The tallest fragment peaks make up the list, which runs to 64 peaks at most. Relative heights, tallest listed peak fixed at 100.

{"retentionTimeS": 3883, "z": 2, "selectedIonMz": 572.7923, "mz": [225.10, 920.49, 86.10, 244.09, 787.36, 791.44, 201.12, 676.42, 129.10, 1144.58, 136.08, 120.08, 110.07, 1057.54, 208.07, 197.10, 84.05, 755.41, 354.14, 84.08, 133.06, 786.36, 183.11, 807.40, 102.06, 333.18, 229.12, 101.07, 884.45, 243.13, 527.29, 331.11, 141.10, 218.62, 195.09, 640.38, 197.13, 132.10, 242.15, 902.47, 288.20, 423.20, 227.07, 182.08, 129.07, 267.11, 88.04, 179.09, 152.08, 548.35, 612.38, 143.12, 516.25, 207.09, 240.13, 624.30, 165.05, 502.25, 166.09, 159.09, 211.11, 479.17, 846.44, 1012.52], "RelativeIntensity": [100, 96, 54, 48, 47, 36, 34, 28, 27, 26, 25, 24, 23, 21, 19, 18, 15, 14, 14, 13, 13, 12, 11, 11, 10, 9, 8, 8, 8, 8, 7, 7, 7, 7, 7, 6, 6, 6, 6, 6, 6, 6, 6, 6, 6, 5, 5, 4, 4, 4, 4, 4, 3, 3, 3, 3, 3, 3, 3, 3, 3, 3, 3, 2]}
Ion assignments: 84.05 (E-H2O immonium); 86.10 (L/I immonium); 88.04 (D immonium); 101.07 (Q immonium); 102.06 (E immonium); 110.07 (H immonium); 120.08 (F immonium); 132.10 (y1); 197.10 (a2); 207.09 (b2-H2O); 225.10 (b2); 244.09 (int DQ); 267.11 (int HE); 288.20 (y2); 354.14 (b3); 548.35 (y4); 676.42 (y5); 791.44 (y6); 902.47 (y7-H2O); 920.49 (y7); 1057.54 (y8); 1144.58 (precursor)
Match: SHEDQFLRL
Match probability: 99%
Molecular formula: C50H77N15O16
Monoisotopic mass: 1143.5673 Da
Error: +2.4 ppm
Matched intensity: 59%
Backbone bonds with an ion: 7 of 8
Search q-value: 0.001
From protein: Disintegrin and metalloproteinase domain-containing protein 10 (ADAM10, O14672)
Species: Homo sapiens
Measured neutral mass: 1143.570 Da
Order not shown by the fragments: F6-L7

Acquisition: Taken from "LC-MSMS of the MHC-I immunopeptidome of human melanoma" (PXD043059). The sample originates from Homo sapiens. The sample: extract: MHC class I immunoprecipitated peptides. No protease digestion was performed before the peptides were measured. Instrument for these spectra: orbitrap.